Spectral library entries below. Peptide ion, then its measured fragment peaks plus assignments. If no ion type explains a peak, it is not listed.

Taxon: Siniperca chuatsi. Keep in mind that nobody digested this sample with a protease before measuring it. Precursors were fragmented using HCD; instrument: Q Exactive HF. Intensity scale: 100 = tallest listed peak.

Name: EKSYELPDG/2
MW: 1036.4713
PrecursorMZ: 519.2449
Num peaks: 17
102.055 7 a(1)
136.076 6 immonium Y
191.066 6 y(2)
240.134 18 b(2)-H2O
258.145 8 b(2)
270.109 12 y(3)-H2O
288.119 100 y(3)
327.166 5 b(3)-H2O
380.145 17 internal SYE
401.203 6 y(4)
490.230 4 b(4)-H2O
493.229 6 internal SYEL
619.270 5 b(5)-H2O
637.281 4 b(5)
722.373 3 a(6)
732.356 9 b(6)-H2O
750.366 6 b(6)
Estimated confidence: 99%

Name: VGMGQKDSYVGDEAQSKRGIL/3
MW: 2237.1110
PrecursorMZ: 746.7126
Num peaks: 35
101.071 22 immonium Q
102.055 21 immonium E
104.053 54 immonium M
129.102 100 a(2)
136.076 46 immonium Y
157.097 25 b(2)
173.056 13 internal GD
302.099 15 internal GDE
436.770 38 y(8)²⁺
458.308 21 y(4)
473.219 14 b(5)
492.285 21 y(9)-H2O²⁺
501.291 48 y(9)²⁺
586.404 19 y(5)
587.315 31 y(11)²⁺
619.280 17 b(12)²⁺
636.850 21 y(12)²⁺
651.000 18 y(18)³⁺
673.437 67 y(6)
694.681 38 y(19)³⁺
713.691 41 y(20)³⁺
740.713 19 precursor-H2O³⁺
741.042 31 precursor-NH3³⁺
761.901 18 y(14)²⁺
801.494 50 y(7)
803.367 15 b(8)
819.413 29 y(15)²⁺
872.539 39 y(8)
883.456 42 y(16)²⁺
966.435 50 b(9)
976.001 25 y(18)²⁺
1001.574 22 y(9)
1065.509 18 b(10)
1173.624 51 y(11)
1237.554 13 b(12)
Estimated confidence: 99%